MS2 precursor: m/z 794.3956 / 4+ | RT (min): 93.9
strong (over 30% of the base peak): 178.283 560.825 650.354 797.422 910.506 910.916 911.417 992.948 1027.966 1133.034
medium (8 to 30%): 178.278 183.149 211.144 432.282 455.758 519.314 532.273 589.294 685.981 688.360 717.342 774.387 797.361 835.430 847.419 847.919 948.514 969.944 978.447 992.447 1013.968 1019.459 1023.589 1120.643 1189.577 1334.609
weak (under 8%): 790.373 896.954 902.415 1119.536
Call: EFEENIRDHFQFLDYAPILFMSALTK
Posterior probability: 90%
PTMs: none; Formula: C148H216N34O42S; Intensity explained: 70%; Backbone bonds with an ion: 9 of 25; Source protein: GTPase Der (der, P50743); Position in protein: 308-333
Explained peaks:
* 183.149 = int(PI-CO)
* 211.144 = int(PI)
* 432.282 = y4
* 455.758 = y8^2
* 519.314 = y5
* 560.825 = y10^2
* 650.354 = y6
* 797.422 = y7
* 910.506 = y8
* 910.916 = b14^2
* 911.417 = b14^2 13C
* 992.447 = b15^2
* 992.948 = b15^2 13C
* 1019.459 = b16-NH3^2
* 1023.589 = y9
* 1027.966 = b16^2
* 1120.643 = y10
* 1133.034 = b18^2
* 1189.577 = b19^2

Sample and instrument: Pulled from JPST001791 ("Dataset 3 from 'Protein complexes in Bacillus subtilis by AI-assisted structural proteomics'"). Organism: Bacillus subtilis subsp. subtilis str. 168. Conditions of this sample: strain: 168; material: cells, soluble proteome; treatment: in-cell crosslinking with DSSO; extract: crosslinked peptides enriched by cation exchange and size exclusion chromatography. Proteolytic enzyme: trypsin. The mass spectrometer used for acquisition was Orbitrap Fusion Lumos.